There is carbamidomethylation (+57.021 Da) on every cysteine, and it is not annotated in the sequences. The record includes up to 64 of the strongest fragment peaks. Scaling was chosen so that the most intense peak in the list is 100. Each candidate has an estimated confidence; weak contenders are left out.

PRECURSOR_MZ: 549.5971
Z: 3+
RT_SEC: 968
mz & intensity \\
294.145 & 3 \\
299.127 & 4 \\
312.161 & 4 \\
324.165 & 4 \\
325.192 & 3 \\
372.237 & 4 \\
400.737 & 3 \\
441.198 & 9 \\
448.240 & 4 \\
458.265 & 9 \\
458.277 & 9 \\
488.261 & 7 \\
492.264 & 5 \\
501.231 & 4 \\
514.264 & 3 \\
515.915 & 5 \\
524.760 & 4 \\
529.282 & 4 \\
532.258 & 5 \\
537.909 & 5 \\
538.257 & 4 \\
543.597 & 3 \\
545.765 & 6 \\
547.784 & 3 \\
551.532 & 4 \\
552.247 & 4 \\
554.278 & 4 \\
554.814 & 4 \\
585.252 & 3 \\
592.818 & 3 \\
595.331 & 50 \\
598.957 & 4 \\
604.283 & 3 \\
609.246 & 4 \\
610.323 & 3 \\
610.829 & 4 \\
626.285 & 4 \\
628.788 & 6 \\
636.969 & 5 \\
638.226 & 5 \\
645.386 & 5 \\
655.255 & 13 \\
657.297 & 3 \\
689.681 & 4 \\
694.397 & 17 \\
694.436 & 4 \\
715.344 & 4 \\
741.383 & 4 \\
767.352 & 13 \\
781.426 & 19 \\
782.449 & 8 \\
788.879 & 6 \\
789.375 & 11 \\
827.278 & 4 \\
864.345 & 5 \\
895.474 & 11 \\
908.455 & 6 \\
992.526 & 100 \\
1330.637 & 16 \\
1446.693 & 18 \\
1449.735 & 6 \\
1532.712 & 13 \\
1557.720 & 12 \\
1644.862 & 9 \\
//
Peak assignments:
y4	458.277
y5	595.331
y6	694.397
y7	781.426
y8	895.474
y8++	448.240
y9	992.526
y10++	554.278
y13	1446.693
b6	655.255
y10-NH3++	545.765
y13-NH3++	715.344
y14-H2O	1557.720
parent-H2O+++	543.597
internal-SVH	324.165
Plausible peptides:
  AEED[-18.0106]IDPNSVHSVPR	weak, 40%
  AEE[-18.0106]DIDPNSVHSVPR	very weak, 30%
  AE[-18.0106]EDIDPNSVHSVPR	very weak, 20%
Too few site-determining ions to place the modification firmly.
Protein match: Fibulin-2 (Fbln2, P37889); Protein's organism: Mus musculus

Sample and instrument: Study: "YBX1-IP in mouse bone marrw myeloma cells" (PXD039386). Sample organism: Mus musculus. Sample conditions: material: bone marrow myeloma cells; treatment: immunoprecipitation with anti-YBX1 antibody; extract: YBX1 immunoprecipitate, in-gel trypsin digest. The sample was digested using trypsin. The instrument in this experiment was Q Exactive HF; ions were fragmented by CID.